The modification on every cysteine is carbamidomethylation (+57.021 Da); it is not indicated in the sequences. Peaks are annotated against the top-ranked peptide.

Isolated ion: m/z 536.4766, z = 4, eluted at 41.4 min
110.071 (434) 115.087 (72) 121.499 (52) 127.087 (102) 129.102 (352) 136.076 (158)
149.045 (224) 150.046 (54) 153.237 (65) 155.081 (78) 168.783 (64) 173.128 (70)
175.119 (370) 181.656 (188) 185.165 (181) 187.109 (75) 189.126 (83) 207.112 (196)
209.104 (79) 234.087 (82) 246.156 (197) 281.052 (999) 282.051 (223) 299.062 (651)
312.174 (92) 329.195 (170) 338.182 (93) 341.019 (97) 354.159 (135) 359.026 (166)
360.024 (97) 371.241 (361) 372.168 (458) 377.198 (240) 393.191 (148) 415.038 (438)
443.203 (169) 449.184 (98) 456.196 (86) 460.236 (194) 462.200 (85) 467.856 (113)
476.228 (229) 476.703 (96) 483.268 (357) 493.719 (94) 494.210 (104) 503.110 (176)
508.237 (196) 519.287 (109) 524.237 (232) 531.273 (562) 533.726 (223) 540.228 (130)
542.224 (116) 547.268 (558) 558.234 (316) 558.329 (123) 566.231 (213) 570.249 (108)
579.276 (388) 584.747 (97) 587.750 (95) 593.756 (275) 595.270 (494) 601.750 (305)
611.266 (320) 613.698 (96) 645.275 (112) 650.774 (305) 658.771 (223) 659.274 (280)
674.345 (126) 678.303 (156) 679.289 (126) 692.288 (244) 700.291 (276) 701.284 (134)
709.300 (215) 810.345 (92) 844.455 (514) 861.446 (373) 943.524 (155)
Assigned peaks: 175.119: y(1) +R, 246.156: y(2) +A, 377.198: y(3) +M, 508.237: y(4) +M, 579.276: y(5) +A, 372.168: b(3) +AYH, 443.203: b(4) +A, 566.231: b(10)++, 601.750: b(11)++ +A, 658.771: b(12)++ +N, 709.300: b(13)++ +T, 462.200: y(8)-H2O++, 354.159: b(3)-H2O, 700.291: b(13)-H2O++, 207.112: a(2), 110.071: Imm-H, 136.076: Imm-Y, 659.274: b(12)++ 13C
Top hit: AYHAM[Oxidation]SSTHEANTM[Oxidation]AMMAR [favoured]; AYHAM[Oxidation]SSTHEANTMAM[Oxidation]MAR [outside chance]; AYHAM[Oxidation]SSTHEANTMAMM[Oxidation]AR [outside chance]
The peaks do not settle the modification site.
Precursor neutral mass: 2141.877 Da

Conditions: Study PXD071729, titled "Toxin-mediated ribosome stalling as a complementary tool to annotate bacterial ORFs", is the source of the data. Sample origin: Mycobacterium tuberculosis H37Rv. The protease used was trypsin. MS instrument: Orbitrap Eclipse.